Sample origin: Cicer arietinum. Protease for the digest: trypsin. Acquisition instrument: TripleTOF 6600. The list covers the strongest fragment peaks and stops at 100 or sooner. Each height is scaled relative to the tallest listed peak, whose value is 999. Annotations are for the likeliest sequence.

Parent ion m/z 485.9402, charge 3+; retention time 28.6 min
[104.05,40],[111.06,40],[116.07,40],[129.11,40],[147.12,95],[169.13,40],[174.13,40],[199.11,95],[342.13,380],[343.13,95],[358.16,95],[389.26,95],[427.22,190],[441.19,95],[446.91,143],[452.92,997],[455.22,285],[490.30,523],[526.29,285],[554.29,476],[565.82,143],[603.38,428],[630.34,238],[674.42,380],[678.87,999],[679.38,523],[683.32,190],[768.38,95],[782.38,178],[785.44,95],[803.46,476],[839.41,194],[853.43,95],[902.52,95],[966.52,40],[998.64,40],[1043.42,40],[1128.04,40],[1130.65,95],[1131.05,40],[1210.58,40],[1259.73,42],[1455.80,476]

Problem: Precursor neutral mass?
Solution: 1454.799 Da, which is the difference m/z − 1.00728 multiplied by 3.

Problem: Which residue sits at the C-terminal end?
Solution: The residue is lysine (K).

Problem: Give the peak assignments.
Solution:
147.12,y(1) +K
389.26,y(3) +NK
490.30,y(4) +T
603.38,y(5) +I
674.42,y(6) +A
803.46,y(7) +E
902.52,y(8) +V
1130.65,y(10) +DL
565.82,y(10)++
630.34,y(11)++ +E
678.87,y(12)++ +P
452.92,y(12)+++
554.29,b(5)
782.38,b(7) +VE
853.43,b(8) +A
966.52,b(9) +I
785.44,y(7)-H2O
526.29,a(5)
1455.80,precursor
342.13,PED internal
358.16,EDL internal
455.22,PEDL internal

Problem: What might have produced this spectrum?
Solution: VPEDLVEAITNKK
How sure: confident
Not ruled out: none close